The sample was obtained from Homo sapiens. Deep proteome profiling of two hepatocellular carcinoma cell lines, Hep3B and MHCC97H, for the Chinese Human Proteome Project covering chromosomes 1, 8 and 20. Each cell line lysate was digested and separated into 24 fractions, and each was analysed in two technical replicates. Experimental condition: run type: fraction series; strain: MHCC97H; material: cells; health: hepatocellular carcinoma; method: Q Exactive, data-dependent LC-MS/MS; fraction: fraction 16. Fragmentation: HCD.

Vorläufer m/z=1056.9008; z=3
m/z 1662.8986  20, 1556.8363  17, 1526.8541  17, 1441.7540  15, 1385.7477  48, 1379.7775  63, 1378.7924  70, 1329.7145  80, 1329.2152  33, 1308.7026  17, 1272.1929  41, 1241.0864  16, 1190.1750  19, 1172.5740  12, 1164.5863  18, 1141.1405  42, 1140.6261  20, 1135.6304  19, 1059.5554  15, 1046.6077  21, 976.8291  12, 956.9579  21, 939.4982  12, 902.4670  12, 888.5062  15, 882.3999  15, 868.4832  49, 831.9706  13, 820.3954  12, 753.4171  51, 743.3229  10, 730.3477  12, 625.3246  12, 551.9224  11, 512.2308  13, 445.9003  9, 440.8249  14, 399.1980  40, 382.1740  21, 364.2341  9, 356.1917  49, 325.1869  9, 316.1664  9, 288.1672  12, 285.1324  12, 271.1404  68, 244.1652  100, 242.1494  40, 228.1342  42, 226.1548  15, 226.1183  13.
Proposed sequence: (+43.01)-NLQLDYVDLYLIHFPVSVKPGEEVIPK 90%
PTMs: carbamylation on the N-terminus | Calculated monoisotopic mass: 3167.6907 Da | Explained intensity: 55% | Backbone bonds with an ion: 10 of 26 | Measured neutral mass: 3167.681 Da | Order not fixed by the main ion series: N1-L2, D5-Y6, D8-L11, H13-F14, P15-K19, P20-I25, P26-K27
Labelled peaks:
- y2-H2O+, 226.15
- internal LQ, 242.15
- y2+, 244.17
- b2+, 271.14
- internal HF, 285.13
- internal LIH, 364.23
- b3-NH3+, 382.17
- b3+, 399.20
- internal PGEEV, 512.23
- y7-H2O+, 753.42
- y15++, 831.97
- y8+, 868.48
- y16++, 888.51
- y20++, 1140.63
- y21++, 1190.18
- y23++, 1329.22
- y23++ 13C, 1329.71
- y13+, 1378.79
- y24++, 1385.75
- y15+, 1662.90